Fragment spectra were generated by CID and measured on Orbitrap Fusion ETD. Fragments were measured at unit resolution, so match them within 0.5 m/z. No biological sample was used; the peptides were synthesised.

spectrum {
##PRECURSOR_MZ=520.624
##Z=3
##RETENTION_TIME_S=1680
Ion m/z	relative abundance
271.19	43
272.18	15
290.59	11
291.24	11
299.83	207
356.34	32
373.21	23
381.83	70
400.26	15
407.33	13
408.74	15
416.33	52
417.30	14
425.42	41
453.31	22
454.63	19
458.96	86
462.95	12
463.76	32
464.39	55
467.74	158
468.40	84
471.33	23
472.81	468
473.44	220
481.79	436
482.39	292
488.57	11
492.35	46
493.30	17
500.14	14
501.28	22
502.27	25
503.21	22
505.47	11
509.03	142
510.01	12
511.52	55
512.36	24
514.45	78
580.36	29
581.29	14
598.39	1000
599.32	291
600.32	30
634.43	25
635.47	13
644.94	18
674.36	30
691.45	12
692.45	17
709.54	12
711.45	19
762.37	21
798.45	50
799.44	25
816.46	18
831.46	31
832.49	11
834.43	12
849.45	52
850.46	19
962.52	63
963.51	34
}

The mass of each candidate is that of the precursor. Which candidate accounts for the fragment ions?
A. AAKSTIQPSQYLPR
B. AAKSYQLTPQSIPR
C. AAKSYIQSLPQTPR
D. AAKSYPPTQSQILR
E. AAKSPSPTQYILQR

C - AAKSYIQSLPQTPR. Matched b and y ions stand at 6 for A, 8 for B, 19 for C, 9 for D and 6 for E.

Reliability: confident, 99%
Annotated peaks: b3 = 271.19, y5++ = 299.83, y3 = 373.21, b7++ = 381.83, b8++ = 425.42, y8++ = 463.76, b9-H2O++ = 472.81, y12+++ or b9-NH3++ = 473.44, b9++ = 481.79, y4 = 501.28, y5-H2O = 580.36, y5-H2O isotope = 581.29, y5 = 598.39, y5 isotope = 599.32, b6 = 634.43, b6 isotope = 635.47, b7 = 762.37, y7 = 798.45, y7 isotope = 799.44, b8-H2O = 831.46, b8-H2O isotope = 832.49, b8 = 849.45, b8 isotope = 850.46, b9 = 962.52, b9 isotope = 963.51